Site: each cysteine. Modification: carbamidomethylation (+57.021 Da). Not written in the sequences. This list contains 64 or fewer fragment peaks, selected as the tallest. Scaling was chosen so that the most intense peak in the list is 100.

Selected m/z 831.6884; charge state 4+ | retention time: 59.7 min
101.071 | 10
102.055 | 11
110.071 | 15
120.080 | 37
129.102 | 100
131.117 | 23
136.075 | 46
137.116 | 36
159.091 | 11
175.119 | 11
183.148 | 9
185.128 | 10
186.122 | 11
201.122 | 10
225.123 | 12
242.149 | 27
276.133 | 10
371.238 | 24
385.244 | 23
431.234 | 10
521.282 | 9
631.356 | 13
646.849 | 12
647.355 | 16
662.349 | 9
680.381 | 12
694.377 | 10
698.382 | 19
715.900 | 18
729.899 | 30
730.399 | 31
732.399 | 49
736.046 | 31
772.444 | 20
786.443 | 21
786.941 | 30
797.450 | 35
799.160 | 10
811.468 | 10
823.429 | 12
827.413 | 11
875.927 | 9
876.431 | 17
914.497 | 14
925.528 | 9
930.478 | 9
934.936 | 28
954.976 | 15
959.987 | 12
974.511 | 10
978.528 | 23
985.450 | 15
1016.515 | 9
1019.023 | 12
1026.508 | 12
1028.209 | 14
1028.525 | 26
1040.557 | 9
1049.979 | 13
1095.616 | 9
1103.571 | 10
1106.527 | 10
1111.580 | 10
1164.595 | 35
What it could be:
1. LQGKEVGVYEALKDDSWLKGEFVTTVQQR (99%)
PTMs: none
Theoretical neutral mass: 3322.7198 Da
Precursor mass error: +1.4 ppm
Residues the ladder does not order: L1-Q2, G3-V8, Y9-E10, A11-L12, S16-W17, G20-E21, F22-V23, T25-V26
Explained peaks: 101.071 [imm Q], 102.055 [imm E], 120.080 [imm F], 136.075 [imm Y], 159.091 [imm W], 175.119 [y1], 225.123 [b2-NH3], 242.149 [b2], 431.234 [y3], 631.356 [y5], 646.849 [y11++], 647.355 [y11++ 13C], 694.377 [b7-H2O], 732.399 [y6], 811.468 [b8], 823.429 [b15++], 954.976 [y16++], 959.987 [b17++], 978.528 [y8], 1016.515 [b18++], 1019.023 [y17++], 1028.209 [y27+++], 1103.571 [b10], 1164.595 [y10]

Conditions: The sample was sourced from Homo sapiens. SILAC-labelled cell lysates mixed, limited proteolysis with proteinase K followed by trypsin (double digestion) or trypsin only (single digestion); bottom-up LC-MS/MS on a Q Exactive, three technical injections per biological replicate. Experimental condition: material: cell lysate; method: SILAC, Q Exactive; silac pair: MCF-10A vs MCF-7. The protease here was trypsin. Fragmentation mode: HCD.